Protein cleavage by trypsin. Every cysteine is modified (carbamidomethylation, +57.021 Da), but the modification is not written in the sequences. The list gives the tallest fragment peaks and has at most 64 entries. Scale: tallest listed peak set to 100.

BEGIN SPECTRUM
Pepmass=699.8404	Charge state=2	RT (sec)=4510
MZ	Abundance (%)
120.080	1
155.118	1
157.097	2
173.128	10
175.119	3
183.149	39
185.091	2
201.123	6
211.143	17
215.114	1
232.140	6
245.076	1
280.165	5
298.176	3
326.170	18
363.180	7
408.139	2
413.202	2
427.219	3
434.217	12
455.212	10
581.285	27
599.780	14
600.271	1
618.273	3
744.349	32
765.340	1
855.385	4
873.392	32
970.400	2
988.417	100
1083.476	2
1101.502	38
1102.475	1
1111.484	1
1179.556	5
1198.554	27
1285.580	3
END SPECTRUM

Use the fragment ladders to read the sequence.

A precursor at m/z 699.8404 with charge 2+ means a neutral mass of 1397.666 Da.

From the C-terminus, the y series, with water plus one proton (19.018) as its origin:
y1 175.119: +156.101 = R
y2 232.140: +57.021 = G
y3 363.180: +131.040 = M
y4 434.217: +71.037 = A
y5 581.285: +147.068 = F
y6 744.349: +163.064 = Y
y7 873.392: +129.043 = E
y8 988.417: +115.025 = D
y9 1101.502: +113.085 = L/I
y10 1198.554: +97.052 = P
y11 1285.580: +87.026 = S
Spacing between the final y ion and MH+: 113.09 = L/I

b series read N-terminus first; origin at a proton (1.007):
b2 201.123: +200.116 = tentatively L/I + S, or T + V, order unknown
b3 298.176: +97.053 = P

The matched peptide reads LSPLDEYFAMGR and has a calculated mass of 1397.665 Da. Telling L from I takes more than these masses.

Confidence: 99%
Peaks accounted for:
- immonium F, 120.080
- internal-SP-CO, 157.097
- a2, 173.128
- y1, 175.119
- internal-PL-CO, 183.149
- internal-SP, 185.091
- b2, 201.123
- internal-PL, 211.143
- y2-NH3, 215.114
- y2, 232.140
- internal-DE, 245.076
- b3-H2O, 280.165
- b3, 298.176
- internal-PLD, 326.170
- y3, 363.180
- internal-DEY, 408.139
- internal-SPLD, 413.202
- y4, 434.217
- internal-PLDE, 455.212
- y5, 581.285
- y10 2+, 599.780
- internal-PLDEY, 618.273
- y6, 744.349
- internal-PLDEYF, 765.340
- y7-H2O, 855.385
- y7, 873.392
- y8-H2O, 970.400
- y8, 988.417
- y9, 1101.502
- y10, 1198.554
- y11, 1285.580